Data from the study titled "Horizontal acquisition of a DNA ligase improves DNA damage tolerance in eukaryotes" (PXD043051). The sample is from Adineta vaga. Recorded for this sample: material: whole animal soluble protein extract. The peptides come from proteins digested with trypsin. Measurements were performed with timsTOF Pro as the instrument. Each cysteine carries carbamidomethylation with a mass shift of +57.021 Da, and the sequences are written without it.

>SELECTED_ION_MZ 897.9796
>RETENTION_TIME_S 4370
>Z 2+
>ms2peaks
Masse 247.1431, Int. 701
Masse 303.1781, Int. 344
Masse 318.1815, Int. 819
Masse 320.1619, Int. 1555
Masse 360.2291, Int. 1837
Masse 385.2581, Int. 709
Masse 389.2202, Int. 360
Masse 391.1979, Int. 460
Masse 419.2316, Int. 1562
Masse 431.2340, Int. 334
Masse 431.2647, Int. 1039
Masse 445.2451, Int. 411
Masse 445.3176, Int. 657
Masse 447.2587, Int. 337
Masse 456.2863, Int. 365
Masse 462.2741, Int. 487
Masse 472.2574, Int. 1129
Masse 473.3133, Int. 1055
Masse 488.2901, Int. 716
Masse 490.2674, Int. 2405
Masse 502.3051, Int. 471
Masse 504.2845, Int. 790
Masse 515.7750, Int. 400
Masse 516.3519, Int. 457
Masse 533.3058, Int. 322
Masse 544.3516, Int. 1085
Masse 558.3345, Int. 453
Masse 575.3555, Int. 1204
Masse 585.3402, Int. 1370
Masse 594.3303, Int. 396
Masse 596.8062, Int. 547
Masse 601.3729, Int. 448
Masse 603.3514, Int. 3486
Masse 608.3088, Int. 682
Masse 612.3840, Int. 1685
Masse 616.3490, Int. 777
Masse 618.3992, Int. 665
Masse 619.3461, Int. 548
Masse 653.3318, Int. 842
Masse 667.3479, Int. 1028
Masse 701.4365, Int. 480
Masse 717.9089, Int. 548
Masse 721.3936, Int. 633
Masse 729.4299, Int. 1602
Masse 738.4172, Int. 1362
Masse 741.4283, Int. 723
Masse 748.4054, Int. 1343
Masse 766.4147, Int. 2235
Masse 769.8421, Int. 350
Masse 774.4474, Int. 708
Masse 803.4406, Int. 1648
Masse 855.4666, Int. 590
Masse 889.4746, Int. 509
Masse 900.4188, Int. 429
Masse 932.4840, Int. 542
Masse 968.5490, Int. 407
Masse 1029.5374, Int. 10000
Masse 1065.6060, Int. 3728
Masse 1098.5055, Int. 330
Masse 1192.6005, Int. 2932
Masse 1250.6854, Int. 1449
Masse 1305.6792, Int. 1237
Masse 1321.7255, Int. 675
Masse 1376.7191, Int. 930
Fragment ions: -
Plausible peptides: unassigned